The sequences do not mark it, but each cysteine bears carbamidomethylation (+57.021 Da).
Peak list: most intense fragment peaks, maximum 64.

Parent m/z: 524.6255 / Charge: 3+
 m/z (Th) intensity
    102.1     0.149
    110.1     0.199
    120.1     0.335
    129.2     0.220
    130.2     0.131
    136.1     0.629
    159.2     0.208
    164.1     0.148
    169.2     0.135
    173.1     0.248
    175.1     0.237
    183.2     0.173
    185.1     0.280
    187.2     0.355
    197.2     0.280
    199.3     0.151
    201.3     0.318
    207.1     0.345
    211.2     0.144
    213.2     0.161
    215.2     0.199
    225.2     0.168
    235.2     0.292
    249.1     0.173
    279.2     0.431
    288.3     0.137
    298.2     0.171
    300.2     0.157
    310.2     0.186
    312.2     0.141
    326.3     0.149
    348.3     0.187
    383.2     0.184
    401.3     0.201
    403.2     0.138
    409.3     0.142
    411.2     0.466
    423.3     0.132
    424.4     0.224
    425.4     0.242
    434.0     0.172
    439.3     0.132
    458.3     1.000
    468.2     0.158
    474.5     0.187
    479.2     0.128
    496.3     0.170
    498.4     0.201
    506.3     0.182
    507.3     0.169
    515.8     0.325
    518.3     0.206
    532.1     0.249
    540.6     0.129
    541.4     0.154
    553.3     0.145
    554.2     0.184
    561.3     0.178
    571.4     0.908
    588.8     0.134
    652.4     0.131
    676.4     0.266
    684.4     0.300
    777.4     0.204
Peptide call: GELTVDDSAIIGIIR - confident
Modifications: none
Formula: C68H118N18O24
Monoisotopic mass: 1570.8566 Da
Bond coverage: 8 of 14
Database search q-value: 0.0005
Observed mass: 1570.855 Da
Peaks accounted for: 458.3 is y4+ | 571.4 is y5+ | 187.2 is b2+ | 201.3 is y3++ or b4++ | 684.4 is y6+ or y13-H2O++ | 175.1 is y1+ | 401.3 is y3+ | 383.2 is b4-H2O+ | 300.2 is b3+ | 409.3 is b8++ | 288.3 is y2+

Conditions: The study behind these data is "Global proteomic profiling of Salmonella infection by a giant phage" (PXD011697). Enzyme used for proteolysis: trypsin. Spectrometer: Orbitrap Fusion Lumos. Fragments were measured at unit resolution, so match them within 0.5 m/z.